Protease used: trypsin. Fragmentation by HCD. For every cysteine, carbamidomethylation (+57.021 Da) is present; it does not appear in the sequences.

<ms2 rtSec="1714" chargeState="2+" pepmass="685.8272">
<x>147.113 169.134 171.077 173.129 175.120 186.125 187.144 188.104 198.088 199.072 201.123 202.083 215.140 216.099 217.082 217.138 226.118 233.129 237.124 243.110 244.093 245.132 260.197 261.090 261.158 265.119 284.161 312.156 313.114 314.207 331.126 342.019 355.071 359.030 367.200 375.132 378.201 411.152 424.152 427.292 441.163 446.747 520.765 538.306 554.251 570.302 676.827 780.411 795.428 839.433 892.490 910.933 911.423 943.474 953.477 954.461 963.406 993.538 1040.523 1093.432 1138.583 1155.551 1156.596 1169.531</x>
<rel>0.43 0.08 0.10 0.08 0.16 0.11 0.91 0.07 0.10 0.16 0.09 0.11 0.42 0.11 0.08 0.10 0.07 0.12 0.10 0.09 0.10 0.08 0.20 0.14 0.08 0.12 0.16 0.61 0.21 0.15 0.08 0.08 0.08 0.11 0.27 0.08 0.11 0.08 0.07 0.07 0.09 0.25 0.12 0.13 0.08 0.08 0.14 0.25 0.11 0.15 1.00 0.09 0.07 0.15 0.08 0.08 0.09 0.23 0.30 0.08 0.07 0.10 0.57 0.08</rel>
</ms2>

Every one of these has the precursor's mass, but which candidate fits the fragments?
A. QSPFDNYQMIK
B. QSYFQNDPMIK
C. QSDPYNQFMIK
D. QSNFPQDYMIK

Best fit: C
For the b and y ions, the match counts are 5 for A, 4 for B, 10 for C and 4 for D.

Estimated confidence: 0.99
Fragment ions:
- 147.113: y1
- 1040.523: y8
- 780.411: y6
- 313.114: b3-18
- 260.197: y2
- 199.072: b2-17
- 943.474: y7
- 676.827: precursor-18^2
- 538.306: y4
- 520.765: y8^2
- 216.099: b2
- 198.088: b2-18
- 1155.551: y9
- 411.152: b4-17
- 1093.432: b9-18
- 331.126: b3
- 188.104: a2
Likely also present: TIYTPGSTVLYR/2 at m/z 685.87, with y1 175.120, b2 215.140, b3 378.201, y8 892.490, y9 993.538, y10 1156.596